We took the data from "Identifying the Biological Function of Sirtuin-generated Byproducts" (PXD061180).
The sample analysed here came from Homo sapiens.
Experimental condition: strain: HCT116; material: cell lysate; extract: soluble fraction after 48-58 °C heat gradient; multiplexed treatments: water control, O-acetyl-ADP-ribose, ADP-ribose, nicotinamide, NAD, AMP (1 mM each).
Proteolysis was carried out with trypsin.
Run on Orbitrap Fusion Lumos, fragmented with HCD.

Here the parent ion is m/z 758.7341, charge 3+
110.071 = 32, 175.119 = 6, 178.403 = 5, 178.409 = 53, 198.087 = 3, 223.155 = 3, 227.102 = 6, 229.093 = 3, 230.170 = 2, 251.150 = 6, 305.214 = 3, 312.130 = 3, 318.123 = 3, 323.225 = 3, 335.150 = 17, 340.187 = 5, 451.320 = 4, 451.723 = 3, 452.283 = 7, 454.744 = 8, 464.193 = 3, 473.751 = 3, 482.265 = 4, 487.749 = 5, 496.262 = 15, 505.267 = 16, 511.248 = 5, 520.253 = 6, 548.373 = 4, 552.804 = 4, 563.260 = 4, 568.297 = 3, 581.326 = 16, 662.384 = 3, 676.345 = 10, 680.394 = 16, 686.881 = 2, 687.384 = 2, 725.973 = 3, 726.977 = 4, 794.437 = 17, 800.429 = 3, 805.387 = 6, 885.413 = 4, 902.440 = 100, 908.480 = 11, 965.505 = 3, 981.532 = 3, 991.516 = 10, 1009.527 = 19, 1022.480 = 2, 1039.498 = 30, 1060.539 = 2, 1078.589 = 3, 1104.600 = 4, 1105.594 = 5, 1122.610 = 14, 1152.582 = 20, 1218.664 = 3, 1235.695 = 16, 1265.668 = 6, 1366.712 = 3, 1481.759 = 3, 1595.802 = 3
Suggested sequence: [TMTpro]-FEVNNTILHPEIVEC[Carbamidomethyl]R
Match probability: 0.99
Modified residues: a TMTpro tag on the N-terminus and carbamidomethylation on C15
Precursor mass error: +0.3 ppm
Explained intensity: 74%
Cleavages seen: 15 of 15
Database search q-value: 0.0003
What each peak is: 110.071: imm(H), 175.119: y1, 223.155: internal-LH-CO, 227.102: internal-PE, 229.093: internal-NN, 251.150: internal-LH, 305.214: tag ion, 318.123: y2-NH3, 335.150: y2, 340.187: internal-PEI, 451.723: y7++, 452.283: b1, 464.193: y3, 511.248: y8-H2O++, 520.253: y8++, 563.260: y4, 568.297: internal-PEIVE, 581.326: b2, 662.384: b3-H2O, 676.345: y5, 680.394: b3, 686.881: b9++, 687.384: b9++ isotope, 794.437: b4, 805.387: y6, 885.413: y7-NH3, 902.440: y7, 908.480: b5, 981.532: a6, 991.516: b6-H2O, 1009.527: b6, 1022.480: y8-NH3, 1039.498: y8, 1104.600: b7-H2O, 1105.594: b7-NH3, 1122.610: b7, 1152.582: y9, 1218.664: b8-NH3, 1235.695: b8, 1265.668: y10, 1366.712: y11